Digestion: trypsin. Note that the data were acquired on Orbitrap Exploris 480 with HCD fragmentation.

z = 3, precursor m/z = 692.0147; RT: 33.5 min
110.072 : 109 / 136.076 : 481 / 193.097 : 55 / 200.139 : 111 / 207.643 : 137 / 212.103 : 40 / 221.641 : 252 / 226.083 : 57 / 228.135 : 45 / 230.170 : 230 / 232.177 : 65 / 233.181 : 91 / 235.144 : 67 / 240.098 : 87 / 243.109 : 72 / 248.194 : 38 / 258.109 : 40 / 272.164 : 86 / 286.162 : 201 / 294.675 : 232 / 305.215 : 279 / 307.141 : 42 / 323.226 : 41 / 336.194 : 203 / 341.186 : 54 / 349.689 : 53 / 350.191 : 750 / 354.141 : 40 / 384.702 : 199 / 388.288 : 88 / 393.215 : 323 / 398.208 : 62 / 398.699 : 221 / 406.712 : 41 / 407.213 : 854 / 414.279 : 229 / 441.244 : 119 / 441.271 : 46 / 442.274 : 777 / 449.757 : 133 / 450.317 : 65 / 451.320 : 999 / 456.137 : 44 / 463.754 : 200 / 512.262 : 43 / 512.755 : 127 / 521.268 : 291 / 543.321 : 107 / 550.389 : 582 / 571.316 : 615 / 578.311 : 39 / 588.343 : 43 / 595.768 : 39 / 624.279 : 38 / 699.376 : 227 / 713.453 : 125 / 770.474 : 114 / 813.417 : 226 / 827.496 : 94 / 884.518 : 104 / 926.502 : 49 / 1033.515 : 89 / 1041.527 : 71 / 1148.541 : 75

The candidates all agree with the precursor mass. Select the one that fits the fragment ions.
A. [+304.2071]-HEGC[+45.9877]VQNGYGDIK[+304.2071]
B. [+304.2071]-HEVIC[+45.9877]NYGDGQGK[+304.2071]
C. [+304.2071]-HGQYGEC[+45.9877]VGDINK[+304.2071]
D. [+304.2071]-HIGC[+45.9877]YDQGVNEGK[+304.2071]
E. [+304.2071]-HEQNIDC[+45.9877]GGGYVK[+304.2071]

E, that is, [+304.2071]-HEQNIDC[+45.9877]GGGYVK[+304.2071].

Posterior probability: 99%
Marked peaks: [(451.320, "y1+"), (407.213, "b4++"), (442.274, "b1+"), (350.191, "b3++"), (571.316, "b2+"), (550.389, "y2+"), (136.076, "immonium Y"), (521.268, "b6++"), (305.215, "tag ion"), (221.641, "b1++"), (414.279, "a1+"), (699.376, "b3+"), (813.417, "b4+"), (398.699, "b4-NH3++"), (286.162, "b2++"), (463.754, "b5++"), (512.755, "b6-NH3++"), (713.453, "y3+"), (770.474, "y4+"), (200.139, "internal NI-CO"), (110.072, "immonium H"), (543.321, "a2+"), (884.518, "y6+"), (827.496, "y5+"), (1033.515, "y7+"), (240.098, "internal EQ-H2O"), (1148.541, "y8+"), (243.109, "internal QN"), (1041.527, "b6+"), (398.208, "b4-H2O++"), (341.186, "b3-H2O++"), (926.502, "b5+"), (228.135, "internal NI"), (512.262, "b6-H2O++"), (258.109, "internal EQ"), (595.768, "b7++"), (624.279, "b8++")]